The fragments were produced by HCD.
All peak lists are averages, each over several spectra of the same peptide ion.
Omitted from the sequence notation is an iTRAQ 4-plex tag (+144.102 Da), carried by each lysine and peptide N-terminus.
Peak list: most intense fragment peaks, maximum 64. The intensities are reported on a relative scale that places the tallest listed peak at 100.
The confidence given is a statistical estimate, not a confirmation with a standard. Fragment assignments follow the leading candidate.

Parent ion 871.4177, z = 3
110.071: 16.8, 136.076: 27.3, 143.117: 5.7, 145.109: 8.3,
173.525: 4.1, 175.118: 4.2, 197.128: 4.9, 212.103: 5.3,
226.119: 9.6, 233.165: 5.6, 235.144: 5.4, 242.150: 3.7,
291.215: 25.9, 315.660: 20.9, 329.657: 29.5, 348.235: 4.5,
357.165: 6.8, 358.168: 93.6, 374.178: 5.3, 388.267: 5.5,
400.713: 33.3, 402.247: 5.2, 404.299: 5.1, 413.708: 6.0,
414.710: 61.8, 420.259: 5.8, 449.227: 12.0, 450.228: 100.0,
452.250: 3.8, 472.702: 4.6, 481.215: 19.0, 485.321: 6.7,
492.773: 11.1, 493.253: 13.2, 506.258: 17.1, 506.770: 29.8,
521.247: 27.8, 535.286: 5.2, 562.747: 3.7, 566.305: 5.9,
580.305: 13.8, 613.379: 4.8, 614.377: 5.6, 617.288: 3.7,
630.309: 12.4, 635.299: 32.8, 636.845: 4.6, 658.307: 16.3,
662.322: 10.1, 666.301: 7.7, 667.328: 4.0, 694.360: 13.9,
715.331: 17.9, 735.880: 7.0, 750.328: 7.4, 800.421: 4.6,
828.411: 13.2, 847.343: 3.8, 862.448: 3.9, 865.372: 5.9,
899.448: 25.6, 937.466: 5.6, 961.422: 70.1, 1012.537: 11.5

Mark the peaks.
* 175.118 = y1
* 506.258 = y4
* 635.299 = y5
* 750.328 = y6
* 961.422 = y8
* 481.215 = y8^2+
* 562.747 = y9^2+
* 374.178 = b2
* 521.247 = b3
* 658.307 = b4
* 329.657 = b4^2+
* 715.331 = b5
* 358.168 = b5^2+
* 828.411 = b6
* 414.710 = b6^2+
* 899.448 = b7
* 450.228 = b7^2+
* 1012.537 = b8
* 506.770 = b8^2+
* 580.305 = b9^2+
* 636.845 = b10^2+
* 694.360 = b11^2+
* 617.288 = y5-H2O
* 847.343 = y7-NH3
* 472.702 = y8-NH3^2+
* 735.880 = b12-H2O^2+
* 493.253 = a3
* 630.309 = a4
* 800.421 = a6
* 212.103 = internal PN
* 242.150 = internal GLA
* 110.071 = imm H
* 136.076 = imm Y
* 145.109 = intact tag

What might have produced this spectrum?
{"DNFHGLAIFLDTYPNDETTER": "99%"}

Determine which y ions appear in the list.
y1, y4, y5, y6, y8 and y9.

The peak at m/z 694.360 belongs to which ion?
The peak at m/z 694.360 belongs to b11^2+, i.e. the first 11 residues (DNFHGLAIFLD), charge 2+.

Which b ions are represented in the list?
b2, b3, b4, b5, b6, b7, b8, b9, b10 and b11.